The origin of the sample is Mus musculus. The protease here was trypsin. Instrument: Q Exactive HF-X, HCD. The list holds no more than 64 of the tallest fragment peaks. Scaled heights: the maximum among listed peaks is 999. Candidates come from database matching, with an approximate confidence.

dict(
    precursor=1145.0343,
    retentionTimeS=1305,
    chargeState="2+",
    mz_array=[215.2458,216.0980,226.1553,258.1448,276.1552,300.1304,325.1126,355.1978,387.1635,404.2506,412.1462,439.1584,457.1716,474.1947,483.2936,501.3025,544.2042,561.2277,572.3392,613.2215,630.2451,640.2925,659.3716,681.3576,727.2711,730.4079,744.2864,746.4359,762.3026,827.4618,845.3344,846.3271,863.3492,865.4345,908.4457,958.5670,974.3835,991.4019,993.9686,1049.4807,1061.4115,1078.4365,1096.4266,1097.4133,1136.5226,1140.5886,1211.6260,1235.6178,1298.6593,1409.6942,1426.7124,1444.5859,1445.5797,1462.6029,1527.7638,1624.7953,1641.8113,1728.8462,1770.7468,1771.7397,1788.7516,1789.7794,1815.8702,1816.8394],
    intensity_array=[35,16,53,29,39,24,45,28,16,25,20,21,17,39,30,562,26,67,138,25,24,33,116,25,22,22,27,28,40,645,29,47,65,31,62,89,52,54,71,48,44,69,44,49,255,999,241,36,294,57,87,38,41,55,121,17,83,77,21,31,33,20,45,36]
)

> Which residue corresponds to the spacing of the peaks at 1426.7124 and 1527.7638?
Gap: 101.0514 | Match: threonine (T) | Residue mass: 101.0477

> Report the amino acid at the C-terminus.
Lysine, K.

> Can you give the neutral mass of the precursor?
2288.054 Da, from (m/z − 1.00728) × 2.

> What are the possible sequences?
  SSQGNSSNTQSAPSEPASAPKEK (99%)

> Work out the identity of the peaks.
y_11	1140.5886
y_8	827.4618
y_4	501.3025
y_13	1298.6593
precursor-NH3++	1136.5226
y_12	1211.6260
y_5	572.3392
y_15	1527.7638
y_6	659.3716
y_14	1426.7124
y_16	1641.8113
y_17	1728.8462
y_20++	993.9686
b_11	1078.4365
b_6	561.2277
b_9	863.3492
y_18++	908.4457
y_14-NH3	1409.6942
b_15	1462.6029
b_10	991.4019
internal PK	226.1553
b_10-NH3	974.3835
y_21-NH3++	1049.4807
b_9-NH3	846.3271
y_18	1815.8702
b_11-NH3	1061.4115
b_15-NH3	1445.5797
b_8	762.3026
b_5	474.1947
y_2	276.1552
b_15-H2O	1444.5859
b_19	1788.7516
b_19-NH3	1771.7397
y_4-H2O	483.2936
b_9-H2O	845.3344
y_2-H2O	258.1448
internal PKE	355.1978
b_8-H2O	744.2864
b_6-NH3	544.2042
y_3	404.2506
internal QGN	300.1304
b_7-H2O	630.2451
y_7	730.4079
b_19-H2O	1770.7468
b_5-NH3	457.1716
internal SQGN	387.1635
internal SQ	216.0980

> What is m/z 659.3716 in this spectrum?
The peak at m/z 659.3716 is y_6: the last 6 residues (SAPKEK), charge 1+.

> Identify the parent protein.
Protein kinase C binding protein 1 (Zmynd8, Q80Y82), residues 1121 to 1143.

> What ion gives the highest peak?
That peak, m/z 1140.5886, is y_11: the last 11 residues (PSEPASAPKEK), charge 1+.

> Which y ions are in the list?
y2, y3, y4, y5, y6, y7, y8, y11, y12, y13, y14, y15, y16, y17, y18 and y20.